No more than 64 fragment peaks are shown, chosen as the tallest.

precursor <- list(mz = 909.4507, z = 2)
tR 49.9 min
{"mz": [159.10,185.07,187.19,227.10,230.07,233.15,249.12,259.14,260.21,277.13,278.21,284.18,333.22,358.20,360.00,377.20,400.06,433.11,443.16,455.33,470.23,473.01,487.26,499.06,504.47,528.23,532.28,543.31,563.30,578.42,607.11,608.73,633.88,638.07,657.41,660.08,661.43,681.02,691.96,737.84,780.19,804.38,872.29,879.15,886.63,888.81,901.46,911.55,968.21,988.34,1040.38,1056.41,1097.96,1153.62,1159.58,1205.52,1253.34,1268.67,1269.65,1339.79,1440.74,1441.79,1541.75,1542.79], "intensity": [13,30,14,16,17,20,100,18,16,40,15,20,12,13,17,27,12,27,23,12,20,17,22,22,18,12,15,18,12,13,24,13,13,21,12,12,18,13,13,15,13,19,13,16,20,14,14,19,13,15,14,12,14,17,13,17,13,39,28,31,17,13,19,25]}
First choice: YLTTADNEFEFNIIK
Confidence: 99%
Modified residues: none
Calculated monoisotopic mass: 1816.8883 Da
Matched intensity: 31%
Protein's organism: Ruminiclostridium cellulolyticum
Marked peaks:
| m/z | ion |
|---|---|
| 249.12 | a2 |
| 259.14 | b2-18 |
| 277.13 | b2 |
| 470.23 | y4-17 |
| 487.26 | y4 |
| 532.28 | b5-18 |
| 1153.62 | y9 |
| 1268.67 | y10 |
| 1269.65 | y10 isotope |
| 1339.79 | y11 |
| 1440.74 | y12 |
| 1441.79 | y12 isotope |
| 1541.75 | y13 |

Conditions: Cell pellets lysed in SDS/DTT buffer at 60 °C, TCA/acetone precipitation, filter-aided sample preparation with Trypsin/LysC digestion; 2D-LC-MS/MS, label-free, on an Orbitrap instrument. Sample details: organism: Ruminiclostridium cellulolyticum + Desulfovibrio vulgaris + Methanospirillum hungatei + Methanosaeta concilii; strain: H10 + Hildenborough + JF-1 + GP6; material: cells (quad-culture cell pellet); medium: modified VM medium with 10 g/L cellulose. Cleavage enzyme: trypsin. Data were collected with HCD fragmentation on LTQ Orbitrap Elite. Fragment tolerance: 0.5 m/z.